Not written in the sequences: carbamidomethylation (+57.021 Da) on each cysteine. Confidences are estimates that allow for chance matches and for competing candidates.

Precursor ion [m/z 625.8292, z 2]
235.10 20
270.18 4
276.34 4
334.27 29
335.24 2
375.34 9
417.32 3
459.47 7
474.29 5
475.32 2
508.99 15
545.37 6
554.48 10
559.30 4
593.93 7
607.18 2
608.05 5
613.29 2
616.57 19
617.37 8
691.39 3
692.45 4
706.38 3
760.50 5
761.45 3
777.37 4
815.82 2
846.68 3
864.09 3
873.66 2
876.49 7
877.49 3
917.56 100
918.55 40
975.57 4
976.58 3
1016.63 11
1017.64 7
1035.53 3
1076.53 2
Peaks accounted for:
y2 +TR: 276.34
y3 +V: 375.34
y4 +V: 474.29
y5 +A: 545.37
y6 +F: 692.45
y8 +PQ: 917.56
y8(2+): 459.47
y9 +V: 1016.63
y9(2+): 508.99
b2 +SM(ox): 235.10
b3 +V: 334.27
b5 +PQ: 559.30
b6 +F: 706.38
b7 +A: 777.37
b8 +V: 876.49
b9 +V: 975.57
b10 +T: 1076.53
b7-17: 760.50
prec-18(2+): 616.57
b7-17+i: 761.45
b8+i: 877.49
y8+i: 918.55
b9+i: 976.58
y9+i: 1017.64
Peptide call: SM(ox)VPQFAVVTR
How sure: 0.99
Mods: oxidation on M2; Precursor mass error: -4.0 ppm; Matched intensity: 83%; Backbone bonds with an ion: 8 of 10; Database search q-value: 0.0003; Observed mass: 1249.644 Da

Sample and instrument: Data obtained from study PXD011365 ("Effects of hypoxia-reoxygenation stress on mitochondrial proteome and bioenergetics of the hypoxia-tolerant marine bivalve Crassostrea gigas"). Sample organism: Magallana gigas. The sample: material: gill mitochondria; extract: phosphoprotein-enriched mitochondrial proteins. Proteins were proteolysed with trypsin. Dissociation method: CID. The fragment scans are low resolution (about ±0.5 m/z).